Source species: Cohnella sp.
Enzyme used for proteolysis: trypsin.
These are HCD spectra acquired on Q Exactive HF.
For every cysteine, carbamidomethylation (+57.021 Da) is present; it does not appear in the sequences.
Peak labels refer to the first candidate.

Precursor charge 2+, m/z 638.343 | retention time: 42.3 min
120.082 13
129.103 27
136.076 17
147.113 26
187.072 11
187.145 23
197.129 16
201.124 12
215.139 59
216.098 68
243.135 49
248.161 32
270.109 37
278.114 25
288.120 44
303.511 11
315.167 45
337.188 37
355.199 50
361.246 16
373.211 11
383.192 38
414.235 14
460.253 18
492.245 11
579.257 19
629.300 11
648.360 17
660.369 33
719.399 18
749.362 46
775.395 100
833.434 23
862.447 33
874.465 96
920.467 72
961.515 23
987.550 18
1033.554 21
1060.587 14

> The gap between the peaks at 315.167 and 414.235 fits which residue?
Gap 99.068: valine (V), residue mass 99.068.

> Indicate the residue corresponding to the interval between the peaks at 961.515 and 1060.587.
Gap of 99.072 observed, consistent with residue mass 99.068 for valine (V).

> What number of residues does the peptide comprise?
It has 13 residues.

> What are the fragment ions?
147.113 y1 +K; 579.257 y6; 749.362 y8 +GI; 862.447 y9 +I; 961.515 y10 +V; 1060.587 y11 +V; 216.098 b2 +SQ; 315.167 b3 +V; 414.235 b4 +V; 129.103 y1-H2O

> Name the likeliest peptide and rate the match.
1. SQVVIGIGCTGGK, 0.99

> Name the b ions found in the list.
b2, b3 and b4.

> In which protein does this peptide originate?
RNase adapter RapZ (rapZ, A0ABT6TPN3, Cohnella hashimotonis), residues 252 to 264.